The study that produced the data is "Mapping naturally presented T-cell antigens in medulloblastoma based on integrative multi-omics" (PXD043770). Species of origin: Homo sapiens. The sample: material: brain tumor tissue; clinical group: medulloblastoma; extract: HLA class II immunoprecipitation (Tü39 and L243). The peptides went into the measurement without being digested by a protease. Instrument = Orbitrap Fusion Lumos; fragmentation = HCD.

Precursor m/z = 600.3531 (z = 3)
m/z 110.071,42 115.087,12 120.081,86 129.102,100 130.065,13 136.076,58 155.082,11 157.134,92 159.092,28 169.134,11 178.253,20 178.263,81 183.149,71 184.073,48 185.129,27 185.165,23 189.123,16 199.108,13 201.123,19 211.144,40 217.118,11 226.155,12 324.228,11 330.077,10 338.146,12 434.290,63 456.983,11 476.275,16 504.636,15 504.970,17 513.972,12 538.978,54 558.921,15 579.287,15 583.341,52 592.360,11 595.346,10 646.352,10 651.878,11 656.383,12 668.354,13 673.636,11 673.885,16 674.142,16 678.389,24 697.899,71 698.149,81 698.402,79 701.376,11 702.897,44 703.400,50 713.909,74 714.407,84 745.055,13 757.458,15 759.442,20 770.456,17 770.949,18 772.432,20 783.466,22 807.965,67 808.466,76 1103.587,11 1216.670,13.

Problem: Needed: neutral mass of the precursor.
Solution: Computed: 1798.037 Da. Method: (m/z − 1.00728) × 3.

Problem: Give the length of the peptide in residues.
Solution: Number of residues: 16.

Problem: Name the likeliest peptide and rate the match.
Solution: ALPIIENYKDRLLAIG - almost certain, 99%

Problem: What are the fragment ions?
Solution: {"y2": 189.12, "y7": 757.46, "y11++": 646.35, "y12++": 702.90, "y13++": 759.44, "y14++": 807.97, "y14+++": 538.98, "b2": 185.13, "b12++": 713.91, "b13++": 770.46, "a2": 157.13, "int(LPI)": 324.23, "imm(Y)": 136.08, "y12++ 13C": 703.40, "b12++ 13C": 714.41, "y14++ 13C": 808.47}